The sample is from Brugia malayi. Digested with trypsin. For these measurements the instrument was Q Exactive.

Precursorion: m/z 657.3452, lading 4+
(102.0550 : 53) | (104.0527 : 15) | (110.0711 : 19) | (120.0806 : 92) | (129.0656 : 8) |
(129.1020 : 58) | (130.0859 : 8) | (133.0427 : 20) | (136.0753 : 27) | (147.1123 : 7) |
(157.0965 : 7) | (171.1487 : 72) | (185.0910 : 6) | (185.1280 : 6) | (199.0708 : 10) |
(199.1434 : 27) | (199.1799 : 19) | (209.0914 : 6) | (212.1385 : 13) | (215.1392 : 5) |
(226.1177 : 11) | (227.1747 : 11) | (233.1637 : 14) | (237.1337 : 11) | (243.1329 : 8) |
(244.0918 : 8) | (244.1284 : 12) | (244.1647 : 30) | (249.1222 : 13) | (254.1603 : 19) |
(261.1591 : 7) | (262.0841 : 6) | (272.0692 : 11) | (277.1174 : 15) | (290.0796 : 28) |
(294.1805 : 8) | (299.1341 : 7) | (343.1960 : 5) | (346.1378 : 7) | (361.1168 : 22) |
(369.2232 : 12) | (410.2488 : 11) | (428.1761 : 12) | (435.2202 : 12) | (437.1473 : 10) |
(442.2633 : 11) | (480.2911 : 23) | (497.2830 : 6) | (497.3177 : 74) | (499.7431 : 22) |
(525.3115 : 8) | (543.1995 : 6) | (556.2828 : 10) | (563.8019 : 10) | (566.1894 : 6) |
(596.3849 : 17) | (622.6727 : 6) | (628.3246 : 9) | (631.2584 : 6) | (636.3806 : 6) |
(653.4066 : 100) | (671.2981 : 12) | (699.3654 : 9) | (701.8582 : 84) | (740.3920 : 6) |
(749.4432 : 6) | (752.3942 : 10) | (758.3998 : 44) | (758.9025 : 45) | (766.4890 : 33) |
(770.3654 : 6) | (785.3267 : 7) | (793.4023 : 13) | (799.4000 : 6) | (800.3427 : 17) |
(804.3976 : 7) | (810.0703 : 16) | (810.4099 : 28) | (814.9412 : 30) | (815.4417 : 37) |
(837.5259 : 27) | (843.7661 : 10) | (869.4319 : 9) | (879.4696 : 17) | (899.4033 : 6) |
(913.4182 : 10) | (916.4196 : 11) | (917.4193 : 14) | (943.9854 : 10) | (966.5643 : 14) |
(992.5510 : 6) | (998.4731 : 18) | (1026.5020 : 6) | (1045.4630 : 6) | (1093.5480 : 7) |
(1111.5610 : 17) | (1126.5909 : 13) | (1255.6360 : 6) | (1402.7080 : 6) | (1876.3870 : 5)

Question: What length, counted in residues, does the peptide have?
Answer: Residues: 23.

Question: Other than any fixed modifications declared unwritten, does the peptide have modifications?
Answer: The answer is yes: carbamidomethylation on C14.

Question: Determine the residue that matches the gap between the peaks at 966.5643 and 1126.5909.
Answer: Peak-to-peak difference 160.0266; matches cysteine (C) with carbamidomethylation, residue mass 160.0306.

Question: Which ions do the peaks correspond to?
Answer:
147.11  y1 +K
244.16  y2 +P
497.32  y4 +PR
596.38  y5 +V
653.41  y6 +G
766.49  y7 +I
837.53  y8 +A
966.56  y9 +E
1126.59  y10 +C(+57.02)
563.80  y10 2+
1255.64  y11 +E
628.32  y11 2+
1402.71  y12 +F
701.86  y12 2+
758.40  y13 2+ +I
814.94  y14 2+ +L
879.47  y15 2+ +E
943.99  y16 2+ +E
810.07  y21 3+
199.14  b2 +VV
442.26  b4 +KD
740.39  b7 +PSN
869.43  b8 +E
435.22  b8 2+
998.47  b9 +E
499.74  b9 2+
1111.56  b10 +L
556.28  b10 2+
129.10  y1-H2O
130.09  y1-NH3
480.29  y4-NH3
636.38  y6-NH3
261.16  b5-H2O 2+
1093.55  b10-H2O
171.15  a2
157.10  GV internal
185.09  PS internal
185.13  AI internal
199.18  LI-CO internal
215.14  EL-CO internal
227.17  LI internal
243.13  EL internal
244.09  NE internal
244.13  KD internal
249.12  FE-CO internal
254.16  PR internal
262.08  EC(+57.02)-CO internal
272.07  EC(+57.02)-H2O internal
277.12  FE internal
290.08  EC(+57.02) internal
299.13  PSN internal
343.20  VKD internal
361.12  C(+57.02)EA internal
410.25  GVPR internal
428.18  PSNE internal
437.15  FEC(+57.02) internal
566.19  FEC(+57.02)E internal
102.06  imm E
120.08  imm F
133.04  imm C(cam)
758.90  y13 2+ iso1
810.41  y21 3+ iso1
815.44  y14 2+ iso1

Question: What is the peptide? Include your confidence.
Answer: VVKDPSNEELIFEC(+57.02)EAIGVPRPK
Estimated confidence: 99%

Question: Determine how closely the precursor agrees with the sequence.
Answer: We calculate m/z 657.3441, so the error is +1.7 ppm.

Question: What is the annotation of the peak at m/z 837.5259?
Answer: Identity of m/z 837.5259: y8 - the last 8 residues (AIGVPRPK), charge 1+.

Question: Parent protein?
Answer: Uncharacterized protein (Bma-dig-1, A0A4E9F4E4), residues 693 to 715.

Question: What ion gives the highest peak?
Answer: That peak, m/z 653.4066, is y6: the last 6 residues (GVPRPK), charge 1+.